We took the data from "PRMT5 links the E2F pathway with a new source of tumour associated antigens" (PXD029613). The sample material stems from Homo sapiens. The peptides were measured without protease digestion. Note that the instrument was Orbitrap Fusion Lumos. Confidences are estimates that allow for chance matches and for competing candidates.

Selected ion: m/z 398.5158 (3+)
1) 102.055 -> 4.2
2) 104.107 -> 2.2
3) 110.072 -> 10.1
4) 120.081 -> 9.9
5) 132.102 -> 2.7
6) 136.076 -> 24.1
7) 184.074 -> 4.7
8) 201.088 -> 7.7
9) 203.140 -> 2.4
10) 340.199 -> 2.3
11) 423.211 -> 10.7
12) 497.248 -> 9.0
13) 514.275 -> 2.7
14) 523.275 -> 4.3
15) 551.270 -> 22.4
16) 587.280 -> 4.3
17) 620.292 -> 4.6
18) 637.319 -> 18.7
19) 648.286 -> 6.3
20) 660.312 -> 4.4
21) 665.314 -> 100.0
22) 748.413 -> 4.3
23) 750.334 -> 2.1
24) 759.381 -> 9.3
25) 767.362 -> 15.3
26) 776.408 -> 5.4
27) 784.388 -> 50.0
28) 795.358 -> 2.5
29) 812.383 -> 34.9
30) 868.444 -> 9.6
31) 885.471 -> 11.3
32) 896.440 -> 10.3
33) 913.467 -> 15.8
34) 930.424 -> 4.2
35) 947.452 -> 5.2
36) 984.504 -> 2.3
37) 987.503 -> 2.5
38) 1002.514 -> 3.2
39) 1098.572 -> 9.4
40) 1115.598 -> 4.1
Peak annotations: 665.314 is b5 | 784.388 is a6 | 812.383 is b6 | 136.076 is Imm-Y | 551.270 is b4 | 637.319 is a5 | 423.211 is b3 | 110.072 is Imm-H | 120.081 is Imm-F | 201.088 is y2-18 | 648.286 is b5-17 | 523.275 is a4 | 102.055 is Imm-E | 795.358 is b6-17
Peptide candidates:
- REHQNFYEA: 99%
Modified residues: none | Monoisotopic mass: 1192.5261 Da | Matched intensity: 67% | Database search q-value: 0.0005 | Protein match: Rho GTPase-activating protein 42 (ARHGAP42, A6NI28) | Location: 169-177 | Taxon: Homo sapiens | Neutral mass: 1192.526 Da | Residues the ladder does not order: R1-H3, Y7-A9